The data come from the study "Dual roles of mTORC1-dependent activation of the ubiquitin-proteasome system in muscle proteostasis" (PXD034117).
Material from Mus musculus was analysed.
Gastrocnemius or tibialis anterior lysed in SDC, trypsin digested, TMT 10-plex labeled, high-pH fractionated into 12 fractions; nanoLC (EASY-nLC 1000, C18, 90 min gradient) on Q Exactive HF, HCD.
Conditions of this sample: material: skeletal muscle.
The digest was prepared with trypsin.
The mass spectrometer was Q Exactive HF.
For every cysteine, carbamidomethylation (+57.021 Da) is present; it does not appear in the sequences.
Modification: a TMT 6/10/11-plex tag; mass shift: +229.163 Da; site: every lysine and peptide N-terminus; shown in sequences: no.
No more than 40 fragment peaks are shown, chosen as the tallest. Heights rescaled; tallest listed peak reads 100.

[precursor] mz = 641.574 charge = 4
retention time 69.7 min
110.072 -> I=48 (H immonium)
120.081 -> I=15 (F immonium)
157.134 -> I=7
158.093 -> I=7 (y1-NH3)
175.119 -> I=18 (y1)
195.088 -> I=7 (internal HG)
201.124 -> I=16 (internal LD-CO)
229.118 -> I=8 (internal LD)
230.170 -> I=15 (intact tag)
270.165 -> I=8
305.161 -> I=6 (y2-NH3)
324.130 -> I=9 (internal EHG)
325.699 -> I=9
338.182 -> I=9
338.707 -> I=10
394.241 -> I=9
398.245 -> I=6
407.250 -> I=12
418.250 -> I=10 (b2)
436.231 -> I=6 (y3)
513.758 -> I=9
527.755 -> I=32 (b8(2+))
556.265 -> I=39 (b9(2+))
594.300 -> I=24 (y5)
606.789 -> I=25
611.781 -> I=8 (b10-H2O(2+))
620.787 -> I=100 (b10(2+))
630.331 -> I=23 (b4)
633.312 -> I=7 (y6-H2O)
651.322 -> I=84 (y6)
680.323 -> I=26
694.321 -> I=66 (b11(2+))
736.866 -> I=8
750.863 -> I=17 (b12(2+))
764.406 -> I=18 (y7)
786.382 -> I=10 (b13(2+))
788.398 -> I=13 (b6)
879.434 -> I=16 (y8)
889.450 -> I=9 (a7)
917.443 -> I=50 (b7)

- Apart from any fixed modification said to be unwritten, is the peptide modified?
  No modifications to list.

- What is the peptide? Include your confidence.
  STPDGTEHGEFLALDLGGTNFR, 99%

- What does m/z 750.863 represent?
  What appears at m/z 750.863 is b12(2+), namely the first 12 residues (STPDGTEHGEFL), charge 2+.

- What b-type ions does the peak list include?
  b2, b4, b6, b7, b8, b9, b10, b11, b12 and b13.

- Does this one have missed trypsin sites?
  None present.

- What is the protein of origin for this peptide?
  Hexokinase-2 (Hk2, O08528), residues 70 to 91.